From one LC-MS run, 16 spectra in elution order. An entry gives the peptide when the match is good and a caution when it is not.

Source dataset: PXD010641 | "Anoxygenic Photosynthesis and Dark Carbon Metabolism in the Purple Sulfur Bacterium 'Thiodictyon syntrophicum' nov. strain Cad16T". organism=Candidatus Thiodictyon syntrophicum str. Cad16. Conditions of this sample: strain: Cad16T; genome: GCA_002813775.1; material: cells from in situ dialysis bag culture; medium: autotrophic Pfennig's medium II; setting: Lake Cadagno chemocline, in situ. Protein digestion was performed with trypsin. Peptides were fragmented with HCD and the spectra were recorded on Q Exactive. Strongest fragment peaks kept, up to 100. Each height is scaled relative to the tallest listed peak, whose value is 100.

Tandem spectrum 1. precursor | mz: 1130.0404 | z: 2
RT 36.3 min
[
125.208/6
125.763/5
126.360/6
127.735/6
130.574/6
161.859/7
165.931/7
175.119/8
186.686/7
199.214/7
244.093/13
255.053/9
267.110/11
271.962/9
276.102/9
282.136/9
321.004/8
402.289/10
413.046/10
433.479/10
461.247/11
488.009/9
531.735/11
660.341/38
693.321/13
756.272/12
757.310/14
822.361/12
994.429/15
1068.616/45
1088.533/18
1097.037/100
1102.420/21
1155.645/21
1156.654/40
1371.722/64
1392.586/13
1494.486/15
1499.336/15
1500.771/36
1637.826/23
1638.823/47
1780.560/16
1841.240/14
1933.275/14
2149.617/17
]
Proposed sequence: AMM[Oxidation]QAAHETDSPVIVQASAGAR isolated at M+2
Estimated probability: 0.60
Close rivals: AM[Oxidation]MQAAHETDSPVIVQASAGAR isolated at M+2 (0.30)
Organism: Candidatus Thiodictyon
Observed mass: 2258.066 Da (M+2 peak)
Annotation (top candidate):
y1: 175.119
y5: 461.247
y7: 660.341
y11: 1068.616
y12: 1155.645
y14: 1371.722
y15: 1500.771
y16: 1637.826
b7: 757.310
b10: 1102.420
b8-CH4SO: 822.361
p-CH4SO++: 1097.037
y12 isotope: 1156.654
y16 isotope: 1638.823

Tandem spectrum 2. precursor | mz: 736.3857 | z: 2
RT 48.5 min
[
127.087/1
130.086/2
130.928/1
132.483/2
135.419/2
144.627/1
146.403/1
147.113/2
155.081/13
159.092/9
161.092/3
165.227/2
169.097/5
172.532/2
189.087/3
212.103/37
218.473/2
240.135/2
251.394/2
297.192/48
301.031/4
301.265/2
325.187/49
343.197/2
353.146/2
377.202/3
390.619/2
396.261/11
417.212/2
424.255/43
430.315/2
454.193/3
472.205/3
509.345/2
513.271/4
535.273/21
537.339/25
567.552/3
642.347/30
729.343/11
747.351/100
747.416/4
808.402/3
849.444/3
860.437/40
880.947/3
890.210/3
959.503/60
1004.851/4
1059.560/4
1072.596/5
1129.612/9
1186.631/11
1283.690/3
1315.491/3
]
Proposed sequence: TSPGGIVIPDSATEK
Estimated probability: 0.99
Precursor mass error: +0.2 ppm
Organism: Candidatus Thiodictyon
Observed mass: 1470.757 Da
Order not fixed by the main ion series: T1-S2, P9-D10, S11-A12, T13-E14
Annotation:
y1: 147.113
y3: 377.202
y5: 535.273
y7: 747.351
y8: 860.437
y9: 959.503
y10: 1072.596
y11: 1129.612
y12: 1186.631
y13: 1283.690
y13++: 642.347
b2: 189.087
b6: 513.271
y1-NH3: 130.086
y7-H2O: 729.343
a2: 161.092
int PG-CO: 127.087
int PG: 155.081
int PGG: 212.103
int PGGI: 325.187
int PGGIV: 424.255
int PDSAT: 472.205
int PGGIVI: 537.339

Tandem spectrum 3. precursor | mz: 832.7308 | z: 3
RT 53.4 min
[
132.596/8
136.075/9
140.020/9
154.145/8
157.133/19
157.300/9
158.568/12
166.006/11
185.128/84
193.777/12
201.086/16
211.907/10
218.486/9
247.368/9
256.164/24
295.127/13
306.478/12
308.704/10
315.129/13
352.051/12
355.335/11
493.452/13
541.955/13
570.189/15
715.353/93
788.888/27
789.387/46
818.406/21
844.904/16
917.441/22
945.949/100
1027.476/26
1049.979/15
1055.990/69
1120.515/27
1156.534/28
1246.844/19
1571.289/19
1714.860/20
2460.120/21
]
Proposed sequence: LAAEGYGEQFPIATNDTEEGRAR isolated at M+1
Estimated probability: 0.90
Organism: Candidatus Thiodictyon
Observed mass: 2495.171 Da (M+1 peak)
Order not fixed by the main ion series: L1-A2, E8-Q9, P11-D16, T17-R23
Annotation:
y7: 818.406
y13++: 715.353
y14++: 788.888
y16++: 917.441
y17++: 945.949
y18++: 1027.476
y19++: 1055.990
y20++: 1120.515
b2: 185.128
b3: 256.164
a2: 157.133
int AE: 201.086
int GEQ: 315.129
imm. Y: 136.075
y14++ isotope: 789.387

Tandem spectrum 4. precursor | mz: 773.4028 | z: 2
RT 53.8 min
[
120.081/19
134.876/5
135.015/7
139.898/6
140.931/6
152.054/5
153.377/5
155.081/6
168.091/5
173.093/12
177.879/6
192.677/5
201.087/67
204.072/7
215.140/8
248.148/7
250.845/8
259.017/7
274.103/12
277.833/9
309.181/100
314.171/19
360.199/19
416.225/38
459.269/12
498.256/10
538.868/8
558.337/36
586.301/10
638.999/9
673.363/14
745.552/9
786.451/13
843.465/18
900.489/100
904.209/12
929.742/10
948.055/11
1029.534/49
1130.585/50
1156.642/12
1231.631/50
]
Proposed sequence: AELTTEGGLDVVGQR isolated at M+1
Estimated probability: 0.99
Organism: Candidatus Thiodictyon
Observed mass: 1544.791 Da (M+1 peak)
Order not fixed by the main ion series: A1-E2, G13-R15
Annotation:
y3: 360.199
y4: 459.269
y5: 558.337
y6: 673.363
y7: 786.451
y8: 843.465
y9: 900.489
y10: 1029.534
y11: 1130.585
y12: 1231.631
b2: 201.087
b3: 314.171
b5-H2O: 498.256
a2: 173.093
int LT: 215.140

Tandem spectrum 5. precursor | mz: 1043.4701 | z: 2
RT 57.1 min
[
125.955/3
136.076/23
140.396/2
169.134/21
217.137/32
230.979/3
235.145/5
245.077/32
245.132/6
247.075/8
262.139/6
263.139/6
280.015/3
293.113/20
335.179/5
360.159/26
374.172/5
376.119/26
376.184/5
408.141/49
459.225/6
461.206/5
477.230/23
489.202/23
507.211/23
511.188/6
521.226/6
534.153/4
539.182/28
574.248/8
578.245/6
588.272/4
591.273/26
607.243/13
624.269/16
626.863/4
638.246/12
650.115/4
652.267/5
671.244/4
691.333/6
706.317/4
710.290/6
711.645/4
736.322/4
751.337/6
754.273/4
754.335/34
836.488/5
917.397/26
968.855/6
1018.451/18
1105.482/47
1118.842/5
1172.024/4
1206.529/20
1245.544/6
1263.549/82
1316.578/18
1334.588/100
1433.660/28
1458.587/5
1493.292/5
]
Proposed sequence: IMDEYVAGTSTYYNTNDK isolated at M+1
Estimated probability: 0.90
Organism: Candidatus Thiodictyon
Observed mass: 2084.926 Da (M+1 peak)
Order not fixed by the main ion series: I1-M2, D17-K18
Annotation:
y2: 262.139
y3: 376.184
y4: 477.230
y5: 591.273
y6: 754.335
y7: 917.397
y8: 1018.451
y9: 1105.482
y10: 1206.529
y11: 1263.549
y12: 1334.588
y13: 1433.660
b2: 245.132
b3: 360.159
b4: 489.202
b5: 652.267
b6: 751.337
y4-H2O: 459.225
y5-NH3: 574.248
y6-H2O: 736.322
y11-H2O: 1245.544
y12-H2O: 1316.578
a2: 217.137
a4: 461.206
a5: 624.269
int YV-CO: 235.145
int DE: 245.077
int MD: 247.075
int YV: 263.139
int EY: 293.113
int MDE: 376.119
int DEY: 408.141
int DEYV: 507.211
int MDEY: 539.182
imm. Y: 136.076

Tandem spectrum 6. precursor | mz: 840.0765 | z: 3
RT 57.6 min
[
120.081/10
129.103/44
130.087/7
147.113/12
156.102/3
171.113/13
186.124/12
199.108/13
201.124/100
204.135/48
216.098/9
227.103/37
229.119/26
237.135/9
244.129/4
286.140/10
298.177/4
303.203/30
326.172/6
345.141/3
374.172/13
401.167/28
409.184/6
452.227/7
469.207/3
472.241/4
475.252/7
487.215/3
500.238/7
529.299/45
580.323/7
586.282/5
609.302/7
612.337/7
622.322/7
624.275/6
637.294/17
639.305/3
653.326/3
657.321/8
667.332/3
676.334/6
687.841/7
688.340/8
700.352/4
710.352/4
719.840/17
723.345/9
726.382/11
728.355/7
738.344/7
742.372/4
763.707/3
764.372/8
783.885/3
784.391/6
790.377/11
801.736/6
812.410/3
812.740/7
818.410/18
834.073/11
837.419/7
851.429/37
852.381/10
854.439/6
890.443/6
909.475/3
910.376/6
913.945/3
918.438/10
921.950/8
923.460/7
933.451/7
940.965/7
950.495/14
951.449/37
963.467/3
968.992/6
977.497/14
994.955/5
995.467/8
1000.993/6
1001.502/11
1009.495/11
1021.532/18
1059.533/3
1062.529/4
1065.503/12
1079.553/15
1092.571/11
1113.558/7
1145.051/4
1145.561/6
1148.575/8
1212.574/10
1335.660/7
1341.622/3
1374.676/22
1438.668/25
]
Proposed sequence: DIGDVHTNVKPEFFQNM[Oxidation]PEVGK isolated at M+1
Estimated probability: 0.99
Organism: Candidatus Thiodictyon
Observed mass: 2517.208 Da (M+1 peak)
Order not fixed by the main ion series: D1-I2, P18-E19
Annotation:
y1: 147.113
y2: 204.135
y3: 303.203
y5: 529.299
y6: 676.334
y7: 790.377
y8: 918.438
y9: 1065.503
y10: 1212.574
y11: 1341.622
y12: 1438.668
y12++: 719.840
y13++: 783.885
y15++: 890.443
y16++: 940.965
y17++: 1009.495
y20++: 1145.051
y20+++: 763.707
b2: 229.119
b3: 286.140
b4: 401.167
b5: 500.238
b6: 637.294
b7: 738.344
b8: 852.381
b9: 951.449
b10: 1079.553
b12++: 653.326
b17++: 994.955
y1-H2O: 129.103
y1-NH3: 130.087
y2-H2O: 186.124
y6-CH4SO: 612.337
y7-CH4SO: 726.382
y8-CH4SO: 854.439
y9-CH4SO: 1001.502
y10-CH4SO: 1148.575
y12-CH4SO: 1374.676
y12-CH4SO++: 687.841
y17-CH4SO++: 977.497
b9-H2O: 933.451
b10-NH3: 1062.529
a2: 201.124
a5: 472.241
a6: 609.302
a7: 710.352
a9: 923.460
p-CH4SO+++: 818.410
p-NH3+++: 834.073
int IG: 171.113
int PE-CO: 199.108
int TN: 216.098
int PE: 227.103
int VH: 237.135
int PEV: 326.172
int PEF: 374.172
int GDVH: 409.184
int VHTN: 452.227
imm. F: 120.081
y12-CH4SO++ isotope: 688.340
y13++ isotope: 784.391
y20++ isotope: 1145.561

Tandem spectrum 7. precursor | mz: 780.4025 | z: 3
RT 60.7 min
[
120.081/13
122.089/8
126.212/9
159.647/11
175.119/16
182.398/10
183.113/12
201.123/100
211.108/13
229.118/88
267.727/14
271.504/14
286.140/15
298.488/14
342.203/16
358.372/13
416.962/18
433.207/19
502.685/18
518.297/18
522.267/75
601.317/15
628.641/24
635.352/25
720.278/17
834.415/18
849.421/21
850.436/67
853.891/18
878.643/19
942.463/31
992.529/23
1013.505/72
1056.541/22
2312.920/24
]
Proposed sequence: EVLLADHPELAHYNTLPYSR isolated at M+1
Estimated probability: 0.90
Organism: Candidatus Thiodictyon
Observed mass: 2338.186 Da (M+1 peak)
Order not fixed by the main ion series: E1-V2, A5-D6, H7-H12, N14-T15, P17-S19
Annotation:
y1: 175.119
y4: 522.267
y5: 635.352
y7: 850.436
y8: 1013.505
y14++: 849.421
y16++: 942.463
b2: 229.118
b3: 342.203
b2-H2O: 211.108
a2: 201.123

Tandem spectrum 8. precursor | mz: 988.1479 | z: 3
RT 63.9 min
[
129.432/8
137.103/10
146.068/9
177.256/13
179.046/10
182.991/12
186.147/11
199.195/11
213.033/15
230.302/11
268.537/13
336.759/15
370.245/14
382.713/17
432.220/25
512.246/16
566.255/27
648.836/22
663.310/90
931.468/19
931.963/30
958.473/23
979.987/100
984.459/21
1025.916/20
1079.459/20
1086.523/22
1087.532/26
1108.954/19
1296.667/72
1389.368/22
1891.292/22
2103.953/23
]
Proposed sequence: TATANAGPGFNPPPAGQDPLGAQNGGGLGEAR isolated at M+2
Estimated probability: 0.60
Close rivals: another sequence or form (0.40)
Observed mass: 2961.422 Da (M+2 peak)
Annotation:
y4: 432.220
y10: 958.473
y12: 1086.523
y14: 1296.667
y14++: 648.836
y20++: 931.468
y21++: 979.987
b6-H2O: 512.246
b11-H2O: 984.459
int PPAGQD: 566.255
y20++ isotope: 931.963
y12 isotope: 1087.532

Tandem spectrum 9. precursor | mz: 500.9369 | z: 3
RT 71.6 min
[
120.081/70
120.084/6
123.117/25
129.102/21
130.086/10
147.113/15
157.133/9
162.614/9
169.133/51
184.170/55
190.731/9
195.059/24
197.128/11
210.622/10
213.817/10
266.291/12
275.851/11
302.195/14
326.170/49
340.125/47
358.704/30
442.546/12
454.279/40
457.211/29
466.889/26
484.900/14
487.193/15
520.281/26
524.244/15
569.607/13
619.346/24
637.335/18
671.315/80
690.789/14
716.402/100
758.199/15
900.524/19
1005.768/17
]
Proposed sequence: FSDHIALPVEMLK isolated at M+1
Estimated probability: 0.99
Organism: Candidatus Thiodictyon
Observed mass: 1499.789 Da (M+1 peak)
Order not fixed by the main ion series: F1-H4, E10-L12
Annotation:
y1: 147.113
y4: 520.281
y5: 619.346
y6: 716.402
y6++: 358.704
y8: 900.524
b4: 487.193
b6: 671.315
y1-H2O: 129.102
y1-NH3: 130.086
int PVE: 326.170
int SDH: 340.125
int PVEM: 457.211
imm. F: 120.081

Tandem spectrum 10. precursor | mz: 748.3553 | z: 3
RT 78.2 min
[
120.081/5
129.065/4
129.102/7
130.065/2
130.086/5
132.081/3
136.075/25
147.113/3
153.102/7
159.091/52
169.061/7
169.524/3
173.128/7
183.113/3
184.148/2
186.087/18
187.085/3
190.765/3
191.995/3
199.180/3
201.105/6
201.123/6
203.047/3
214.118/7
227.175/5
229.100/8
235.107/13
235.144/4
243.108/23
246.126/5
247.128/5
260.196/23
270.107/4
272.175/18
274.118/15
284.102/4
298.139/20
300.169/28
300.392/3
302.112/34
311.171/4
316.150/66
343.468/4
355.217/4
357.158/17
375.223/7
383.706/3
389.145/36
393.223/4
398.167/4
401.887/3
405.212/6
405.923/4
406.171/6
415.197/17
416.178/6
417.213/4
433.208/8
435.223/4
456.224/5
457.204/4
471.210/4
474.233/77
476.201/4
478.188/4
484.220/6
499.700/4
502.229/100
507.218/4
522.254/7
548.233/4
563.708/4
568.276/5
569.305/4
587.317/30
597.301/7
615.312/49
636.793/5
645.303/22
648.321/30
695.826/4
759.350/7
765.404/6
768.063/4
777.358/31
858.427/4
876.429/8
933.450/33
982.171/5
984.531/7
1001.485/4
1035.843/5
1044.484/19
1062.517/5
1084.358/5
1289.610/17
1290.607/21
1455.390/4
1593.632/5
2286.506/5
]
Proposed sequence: GQGIYAYVTPMQGVEGTDDLK isolated at M+1
Estimated probability: 0.90
Organism: Candidatus Thiodictyon
Observed mass: 2242.044 Da (M+1 peak)
Order not fixed by the main ion series: G1-Q2, I4-V8, P10-Q12, G16-D18
Annotation:
y1: 147.113
y2: 260.196
y3: 375.223
y6: 648.321
y7: 777.358
y8: 876.429
y9: 933.450
y12: 1289.610
y12++: 645.303
y13++: 695.826
b2: 186.087
b3: 243.108
y1-H2O: 129.102
y1-NH3: 130.086
y6-NH3++: 316.150
y7-H2O: 759.350
y8-H2O: 858.427
y10-NH3: 1044.484
y10-H2O++: 522.254
y12-NH3++: 636.793
b2-NH3: 169.061
b5-NH3: 502.229
int PMQ: 357.158
int YAY: 398.167
int GIYA: 405.212
int AYVT: 435.223
imm. Y: 136.075
y12 isotope: 1290.607

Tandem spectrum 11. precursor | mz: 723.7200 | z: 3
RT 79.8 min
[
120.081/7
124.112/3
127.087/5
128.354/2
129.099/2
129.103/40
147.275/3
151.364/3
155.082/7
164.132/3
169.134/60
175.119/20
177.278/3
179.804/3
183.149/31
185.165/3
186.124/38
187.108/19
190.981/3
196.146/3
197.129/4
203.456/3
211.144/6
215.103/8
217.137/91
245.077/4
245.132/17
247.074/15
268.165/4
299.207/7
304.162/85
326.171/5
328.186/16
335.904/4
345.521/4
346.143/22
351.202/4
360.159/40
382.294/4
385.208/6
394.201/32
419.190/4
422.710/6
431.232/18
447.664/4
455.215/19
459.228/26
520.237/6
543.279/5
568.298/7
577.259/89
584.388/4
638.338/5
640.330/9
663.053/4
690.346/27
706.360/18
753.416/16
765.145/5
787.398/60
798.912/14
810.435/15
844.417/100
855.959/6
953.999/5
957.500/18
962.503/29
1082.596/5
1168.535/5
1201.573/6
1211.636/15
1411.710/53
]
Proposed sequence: IMDVLGKPIDELGPIGTDER isolated at M+1
Estimated probability: 0.90
Organism: Candidatus Thiodictyon
Observed mass: 2168.138 Da (M+1 peak)
Order not fixed by the main ion series: I1-M2, G6-K7, P8-I9
Annotation:
y1: 175.119
y2: 304.162
y3: 419.190
y4: 520.237
y5: 577.259
y6: 690.346
y7: 787.398
y7++: 394.201
y8: 844.417
y8++: 422.710
y9: 957.500
y11: 1201.573
y13: 1411.710
y13++: 706.360
y15++: 798.912
y18++: 962.503
b2: 245.132
b3: 360.159
b4: 459.228
b10: 1082.596
b11: 1211.636
y18-NH3++: 953.999
a2: 217.137
a4: 431.232
int GP-CO: 127.087
int GP: 155.082
int PI-CO: 183.149
int GK: 186.124
int DV-CO: 187.108
int PI: 211.144
int DV: 215.103
int DE: 245.077
int MD: 247.074
int LGP: 268.165
int LGK: 299.207
int PID: 326.171
int DVL: 328.186
int MDV: 346.143
int DVLG: 385.208
int PIDE: 455.215
int PIDEL: 568.298

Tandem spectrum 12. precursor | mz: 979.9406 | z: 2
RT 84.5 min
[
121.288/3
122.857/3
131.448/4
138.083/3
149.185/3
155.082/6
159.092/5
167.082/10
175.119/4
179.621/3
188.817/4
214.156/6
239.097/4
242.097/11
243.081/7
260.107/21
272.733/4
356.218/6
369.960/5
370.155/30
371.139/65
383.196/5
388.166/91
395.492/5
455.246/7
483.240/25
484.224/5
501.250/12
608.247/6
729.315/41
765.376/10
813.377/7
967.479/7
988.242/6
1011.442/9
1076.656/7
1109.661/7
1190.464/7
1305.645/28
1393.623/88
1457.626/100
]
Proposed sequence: QMQIPGLDM[Oxidation]DAMMAAYR isolated at M+1
Estimated probability: 0.90
Organism: Candidatus Thiodictyon
Observed mass: 1957.867 Da (M+1 peak)
Order not fixed by the main ion series: Q1-M2, P5-L7, D8-D10, A11-Y16
Annotation:
y1: 175.119
y7: 813.377
y10: 1190.464
y13: 1457.626
y13++: 729.315
b2: 260.107
b3: 388.166
b4: 501.250
y9-CH4SO: 1011.442
y13-CH4SO: 1393.623
b2-H2O: 242.097
b2-NH3: 243.081
b3-H2O: 370.155
b3-NH3: 371.139
b4-H2O: 483.240
b4-NH3: 484.224
int PG: 155.082
int PGLD: 383.196

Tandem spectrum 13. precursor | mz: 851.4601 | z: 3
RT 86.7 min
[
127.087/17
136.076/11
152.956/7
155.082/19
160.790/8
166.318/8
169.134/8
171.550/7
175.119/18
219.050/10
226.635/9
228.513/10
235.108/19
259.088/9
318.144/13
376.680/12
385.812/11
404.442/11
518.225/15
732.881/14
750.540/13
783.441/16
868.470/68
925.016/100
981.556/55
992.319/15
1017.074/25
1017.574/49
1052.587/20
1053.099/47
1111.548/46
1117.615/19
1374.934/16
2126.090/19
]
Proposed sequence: GPYEAALIGNPVLDEERPLEVLR isolated at M+2
Estimated probability: 0.90
Organism: Candidatus Thiodictyon
Observed mass: 2551.358 Da (M+2 peak)
Order not fixed by the main ion series: G1-P2, G9-L22
Annotation:
y1: 175.119
y15++: 868.470
y16++: 925.016
y17++: 981.556
y18++: 1017.074
y19++: 1052.587
b2: 155.082
b3: 318.144
b5: 518.225
a2: 127.087
imm. Y: 136.076
y18++ isotope: 1017.574

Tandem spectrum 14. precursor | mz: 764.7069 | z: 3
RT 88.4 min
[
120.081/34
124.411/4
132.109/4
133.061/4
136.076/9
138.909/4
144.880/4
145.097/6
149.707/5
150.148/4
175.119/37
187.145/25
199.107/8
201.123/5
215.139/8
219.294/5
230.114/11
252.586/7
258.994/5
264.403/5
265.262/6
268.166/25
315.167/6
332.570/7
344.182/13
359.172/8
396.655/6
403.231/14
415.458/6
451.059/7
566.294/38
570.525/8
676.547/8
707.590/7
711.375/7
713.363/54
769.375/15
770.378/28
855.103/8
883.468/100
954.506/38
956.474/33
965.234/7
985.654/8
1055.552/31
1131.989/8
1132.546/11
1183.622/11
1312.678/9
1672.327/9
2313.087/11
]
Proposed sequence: ATISNM[Oxidation]TPEFGATAGLFYIDR isolated at M+1
Estimated probability: 0.90
Organism: Candidatus Thiodictyon
Observed mass: 2291.099 Da (M+1 peak)
Order not fixed by the main ion series: A1-F10, G11-A12, G15-L16, I19-D20
Annotation:
y1: 175.119
y3: 403.231
y4: 566.294
y5: 713.363
y7: 883.468
y8: 954.506
y9: 1055.552
y11: 1183.622
y12-H2O: 1312.678
y14-NH3++: 770.378
b3-H2O: 268.166
a2: 145.097
int TI-CO: 187.145
int TP: 199.107
int IS: 201.123
int TI: 215.139
int GAT: 230.114
int ISN: 315.167
imm. F: 120.081
imm. Y: 136.076

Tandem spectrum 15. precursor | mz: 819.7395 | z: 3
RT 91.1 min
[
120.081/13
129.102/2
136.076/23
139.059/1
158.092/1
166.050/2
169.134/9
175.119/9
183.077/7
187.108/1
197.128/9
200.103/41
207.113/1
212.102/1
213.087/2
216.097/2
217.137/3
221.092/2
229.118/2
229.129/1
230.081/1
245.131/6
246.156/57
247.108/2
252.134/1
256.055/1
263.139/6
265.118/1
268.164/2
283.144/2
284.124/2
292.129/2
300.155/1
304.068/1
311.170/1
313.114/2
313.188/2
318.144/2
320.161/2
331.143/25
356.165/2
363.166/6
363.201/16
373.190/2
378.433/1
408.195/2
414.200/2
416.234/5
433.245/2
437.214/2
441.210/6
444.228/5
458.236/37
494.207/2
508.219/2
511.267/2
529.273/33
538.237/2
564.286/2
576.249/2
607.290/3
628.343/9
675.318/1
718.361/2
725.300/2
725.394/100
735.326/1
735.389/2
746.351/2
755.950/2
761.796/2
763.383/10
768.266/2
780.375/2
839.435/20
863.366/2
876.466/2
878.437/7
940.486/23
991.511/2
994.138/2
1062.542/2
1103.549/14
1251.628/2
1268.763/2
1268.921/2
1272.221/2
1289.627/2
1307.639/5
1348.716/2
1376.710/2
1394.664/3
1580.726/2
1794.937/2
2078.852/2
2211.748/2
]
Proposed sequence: AQMLYGVIDASGFYTNPVAPDAR isolated at M+1
Estimated probability: 0.99
Organism: Candidatus Thiodictyon
Observed mass: 2456.197 Da (M+1 peak)
Order not fixed by the main ion series: A1-Q2, G6-V7, D9-A10, G12-F13, P20-D21
Annotation:
y1: 175.119
y2: 246.156
y4: 458.236
y5: 529.273
y6: 628.343
y7: 725.394
y7++: 363.201
y8: 839.435
y9: 940.486
y10: 1103.549
y12: 1307.639
y13: 1394.664
y15: 1580.726
b2: 200.103
b3: 331.143
b4: 444.228
b5: 607.290
b7: 763.383
b8: 876.466
y1-NH3: 158.092
y2-NH3: 229.129
y4-NH3: 441.210
y5-H2O: 511.267
y12-H2O: 1289.627
b2-NH3: 183.077
b7-NH3: 746.351
a4: 416.234
a7: 735.389
int PV-CO: 169.134
int PV: 197.128
int NP: 212.102
int PD: 213.087
int TN: 216.097
int ML-CO: 217.137
int YG: 221.092
int ID: 229.118
int ML: 245.131
int YT-H2O: 247.108
int YT: 265.118
int PVA: 268.164
int APD: 284.124
int SGF: 292.129
int IDA: 300.155
int NPV: 311.170
int YGV: 320.161
int ASGF: 363.166
int QML: 373.190
int MLY: 408.195
int LYGV: 433.245
imm. F: 120.081
imm. Y: 136.076

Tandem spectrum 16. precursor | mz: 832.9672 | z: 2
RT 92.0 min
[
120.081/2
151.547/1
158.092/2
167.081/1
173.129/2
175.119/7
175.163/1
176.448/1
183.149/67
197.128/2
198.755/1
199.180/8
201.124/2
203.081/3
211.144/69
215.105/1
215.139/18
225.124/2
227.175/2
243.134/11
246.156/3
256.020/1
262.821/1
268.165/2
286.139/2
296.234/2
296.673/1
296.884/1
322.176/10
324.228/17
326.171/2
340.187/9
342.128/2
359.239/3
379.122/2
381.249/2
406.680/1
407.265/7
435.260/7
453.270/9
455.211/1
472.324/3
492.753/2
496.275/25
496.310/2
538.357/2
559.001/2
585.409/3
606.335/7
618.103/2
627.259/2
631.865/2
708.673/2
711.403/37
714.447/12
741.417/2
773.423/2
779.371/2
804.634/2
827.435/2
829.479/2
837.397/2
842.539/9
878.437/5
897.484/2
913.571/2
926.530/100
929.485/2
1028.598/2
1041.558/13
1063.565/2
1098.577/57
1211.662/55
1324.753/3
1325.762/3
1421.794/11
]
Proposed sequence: EIPIIGDPDEIIIAR isolated at M+1
Estimated probability: 0.99
Organism: Candidatus Thiodictyon
Observed mass: 1663.920 Da (M+1 peak)
Order not fixed by the main ion series: E1-I2
Annotation:
y1: 175.119
y2: 246.156
y3: 359.239
y4: 472.324
y5: 585.409
y6: 714.447
y7: 829.479
y8: 926.530
y9: 1041.558
y10: 1098.577
y11: 1211.662
y11++: 606.335
y12: 1324.753
y13: 1421.794
y13++: 711.403
b2: 243.134
b3: 340.187
b4: 453.270
y1-NH3: 158.092
b2-H2O: 225.124
b3-H2O: 322.176
b4-H2O: 435.260
a2: 215.139
int IP-CO: 183.149
int II-CO: 199.180
int IP: 211.144
int II: 227.175
int IGD: 286.139
int IPI: 324.228
int PDE: 342.128
int PIIG: 381.249
int PDEI: 455.211
int PIIGD: 496.275
y12 isotope: 1325.762